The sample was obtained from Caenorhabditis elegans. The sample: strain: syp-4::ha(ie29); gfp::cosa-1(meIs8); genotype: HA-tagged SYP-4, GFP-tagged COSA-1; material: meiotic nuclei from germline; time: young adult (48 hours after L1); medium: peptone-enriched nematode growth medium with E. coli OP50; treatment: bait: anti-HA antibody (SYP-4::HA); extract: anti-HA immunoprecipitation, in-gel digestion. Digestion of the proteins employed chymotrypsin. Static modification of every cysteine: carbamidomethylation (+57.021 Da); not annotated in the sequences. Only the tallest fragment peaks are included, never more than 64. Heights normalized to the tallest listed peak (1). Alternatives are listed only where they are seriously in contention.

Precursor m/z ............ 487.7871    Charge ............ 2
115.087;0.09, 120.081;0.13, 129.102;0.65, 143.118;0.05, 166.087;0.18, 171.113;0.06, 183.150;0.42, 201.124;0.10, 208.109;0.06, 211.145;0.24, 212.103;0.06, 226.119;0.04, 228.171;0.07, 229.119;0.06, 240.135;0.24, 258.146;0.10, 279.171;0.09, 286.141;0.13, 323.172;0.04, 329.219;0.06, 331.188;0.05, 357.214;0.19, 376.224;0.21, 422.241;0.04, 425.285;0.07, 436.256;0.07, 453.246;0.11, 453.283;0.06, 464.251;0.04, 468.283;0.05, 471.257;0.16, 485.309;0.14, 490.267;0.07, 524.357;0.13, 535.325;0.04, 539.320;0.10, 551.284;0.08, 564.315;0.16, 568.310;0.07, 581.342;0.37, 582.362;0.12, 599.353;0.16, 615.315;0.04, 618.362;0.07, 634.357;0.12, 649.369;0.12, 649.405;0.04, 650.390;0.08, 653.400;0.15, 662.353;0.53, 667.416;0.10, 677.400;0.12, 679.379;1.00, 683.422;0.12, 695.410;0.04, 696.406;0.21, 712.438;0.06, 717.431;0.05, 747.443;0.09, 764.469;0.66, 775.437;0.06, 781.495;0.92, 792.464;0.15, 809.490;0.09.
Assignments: b6-NH3 (679.379) | a7 (781.495) | b5-H2O (581.342) | b2-H2O (240.135) | y3 (376.224) | b6 (696.406) | b3 (357.214) | y1 (166.087) | int. EVKN (471.257) | b5 (599.353) | b7-NH3 (792.464) | b4 (485.309) | Imm-F (120.081) | b2 (258.146) | y2 (279.171) | b7 (809.490) | y4 (490.267) | y5 (618.362) | a3 (329.219) | int. KNPL (453.283) | y6 (717.431) | b4-NH3 (468.283)
Candidate: KEVKNPLF (prob. 0.99)
Molecular formula: C46H75N11O12
Calculated monoisotopic mass: 973.5597 Da
Precursor error: -0.0 ppm
Matched intensity: 46%
Specificity: one end was not made by the enzyme
Residues whose order the peaks leave open: K1-E2